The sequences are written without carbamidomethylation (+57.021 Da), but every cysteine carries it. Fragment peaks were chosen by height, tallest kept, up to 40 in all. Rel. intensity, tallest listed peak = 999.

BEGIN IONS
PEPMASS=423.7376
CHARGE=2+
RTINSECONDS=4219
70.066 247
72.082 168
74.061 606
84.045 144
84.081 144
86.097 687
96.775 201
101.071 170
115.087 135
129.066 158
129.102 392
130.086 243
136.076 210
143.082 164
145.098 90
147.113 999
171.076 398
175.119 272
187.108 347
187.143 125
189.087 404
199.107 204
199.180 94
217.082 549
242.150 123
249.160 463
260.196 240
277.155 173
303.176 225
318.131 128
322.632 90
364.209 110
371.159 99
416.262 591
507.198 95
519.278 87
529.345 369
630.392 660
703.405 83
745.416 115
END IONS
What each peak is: {"175.119": "y1 +R", "303.176": "y2 +Q", "416.262": "y3 +L", "529.345": "y4 +L", "630.392": "y5 +T", "745.416": "y6 +D", "217.082": "b2 +TD", "318.131": "b3 +T", "364.209": "y6-H2O(2+)", "74.061": "a1", "189.087": "a2", "242.150": "internal LQ", "84.045": "imm Q-NH3", "86.097": "imm L/I", "101.071": "imm Q"}
Top hit: TDTLLQR
How sure: very strong, 99%
Calculated mass: 845.4607 Da
Precursor mass error: -0.0 ppm
Precursor neutral mass: 845.461 Da
Residues whose order the peaks leave open: none

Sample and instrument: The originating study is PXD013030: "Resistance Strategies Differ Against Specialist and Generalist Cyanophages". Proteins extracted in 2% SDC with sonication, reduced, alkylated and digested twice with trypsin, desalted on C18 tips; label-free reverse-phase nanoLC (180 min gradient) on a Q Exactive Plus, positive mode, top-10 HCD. The sample: organism: Synechococcus; treatment: cyanophage infection. Protease: trypsin. Note that fragmentation was by HCD.